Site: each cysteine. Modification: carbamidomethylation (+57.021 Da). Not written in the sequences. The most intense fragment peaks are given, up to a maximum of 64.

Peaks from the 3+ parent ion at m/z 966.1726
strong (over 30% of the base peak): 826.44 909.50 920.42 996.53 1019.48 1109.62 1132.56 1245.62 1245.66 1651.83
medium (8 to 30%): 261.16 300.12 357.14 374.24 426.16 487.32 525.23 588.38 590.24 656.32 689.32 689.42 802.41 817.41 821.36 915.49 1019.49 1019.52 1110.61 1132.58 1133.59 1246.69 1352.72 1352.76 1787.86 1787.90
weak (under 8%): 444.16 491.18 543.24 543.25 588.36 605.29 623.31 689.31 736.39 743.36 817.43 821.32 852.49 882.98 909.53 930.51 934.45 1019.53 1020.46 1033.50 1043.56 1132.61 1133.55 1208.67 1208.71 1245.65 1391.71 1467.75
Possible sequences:
#1 MAKPDDYVVLIPSDGSVISGYTTIINK - confident, 99%
Theoretical neutral mass: 2895.4940 Da; Mass error: +0.7 ppm; Matched intensity: 54%; Neutral mass: 2895.496 Da; Order not shown by the fragments: M1-D5, D6-Y7, P12-S13, G15-S16, N26-K27
Labelled peaks:
ion	m/z
y2	261.16
PSD internal	300.12
PSDG internal	357.14
y3	374.24
y4	487.32
PDDY internal	491.18
b5	543.25
y5	588.38
PDDYV internal	590.24
PDDYVV internal	689.32
y6	689.42
y16-H2O(2+)	817.43
b7	821.36
y16(2+)	826.44
y7	852.49
y17(2+)	882.98
y8	909.50
b8	920.42
y18-H2O(2+)	930.51
y9	996.53
b9	1019.49
y10	1109.62
b10	1132.58
b10 isotope	1133.59
y11	1208.71
b11	1245.65
y13	1352.76
y14	1467.75
y16	1651.83
b17	1787.90

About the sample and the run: The material is from Pseudomonas syringae. Secretome of Pseudomonas syringae pv. actinidiae biovar 3 was compared after 24 h in hrp-inducing minimal medium with or without kiwifruit or tomato leaf extract. The study asks how plant signals and temperature affect type III secretion and protein secretion. Conditions of this sample: material: culture supernatant (secretome); medium: hrp-inducing minimal medium (HIM). Digestion was done with trypsin. Acquired on TripleTOF 5600.